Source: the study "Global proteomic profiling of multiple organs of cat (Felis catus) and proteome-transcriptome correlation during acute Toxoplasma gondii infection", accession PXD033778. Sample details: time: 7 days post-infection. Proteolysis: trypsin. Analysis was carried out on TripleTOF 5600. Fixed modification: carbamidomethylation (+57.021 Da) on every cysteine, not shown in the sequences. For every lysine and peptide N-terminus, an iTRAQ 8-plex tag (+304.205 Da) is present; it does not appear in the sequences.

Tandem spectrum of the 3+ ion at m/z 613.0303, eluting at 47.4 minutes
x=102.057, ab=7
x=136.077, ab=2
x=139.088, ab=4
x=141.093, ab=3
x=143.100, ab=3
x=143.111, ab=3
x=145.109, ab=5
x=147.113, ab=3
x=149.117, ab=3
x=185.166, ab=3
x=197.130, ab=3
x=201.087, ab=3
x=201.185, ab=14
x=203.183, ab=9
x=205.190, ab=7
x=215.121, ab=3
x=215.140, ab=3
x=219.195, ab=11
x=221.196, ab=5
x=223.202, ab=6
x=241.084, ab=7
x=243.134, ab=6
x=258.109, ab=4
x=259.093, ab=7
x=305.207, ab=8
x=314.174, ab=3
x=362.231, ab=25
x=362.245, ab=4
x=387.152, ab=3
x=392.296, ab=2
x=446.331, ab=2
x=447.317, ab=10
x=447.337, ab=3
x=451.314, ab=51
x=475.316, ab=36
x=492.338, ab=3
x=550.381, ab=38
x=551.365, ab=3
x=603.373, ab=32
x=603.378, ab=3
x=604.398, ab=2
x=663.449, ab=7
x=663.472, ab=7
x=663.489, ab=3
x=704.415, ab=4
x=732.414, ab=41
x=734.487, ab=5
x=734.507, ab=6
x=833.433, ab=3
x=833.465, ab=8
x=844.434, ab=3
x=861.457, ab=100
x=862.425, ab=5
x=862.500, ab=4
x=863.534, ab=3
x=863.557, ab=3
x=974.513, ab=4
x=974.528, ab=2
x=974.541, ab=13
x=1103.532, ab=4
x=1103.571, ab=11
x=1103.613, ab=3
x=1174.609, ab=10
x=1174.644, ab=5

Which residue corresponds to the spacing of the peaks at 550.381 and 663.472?
The residue matching the gap of 113.091 is leucine or isoleucine (L/I), residue mass 113.084.

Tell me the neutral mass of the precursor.
From (m/z − 1.00728) × 3 we get 1836.069 Da.

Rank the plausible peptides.
GIQEEIEALVK (secure)

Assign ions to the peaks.
201.087 int EA, 243.134 int EI, 258.109 int QE, 259.093 int EE, 362.231 b1, 387.152 int QEE, 447.317 a2, 451.314 y1, 475.316 b2, 550.381 y2, 603.378 b3, 663.472 y3, 704.415 a4, 732.414 b4, 734.507 y4, 833.465 a5, 844.434 b5-NH3, 861.457 b5, 863.557 y5, 974.541 b6, 1103.571 b7, 1174.609 b8

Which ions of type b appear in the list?
b1, b2, b3, b4, b5, b6, b7 and b8.

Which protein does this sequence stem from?
Dihydropyrimidinase-related protein 2 (DPYSL2, A0ABI7XY36), residues 252 to 262.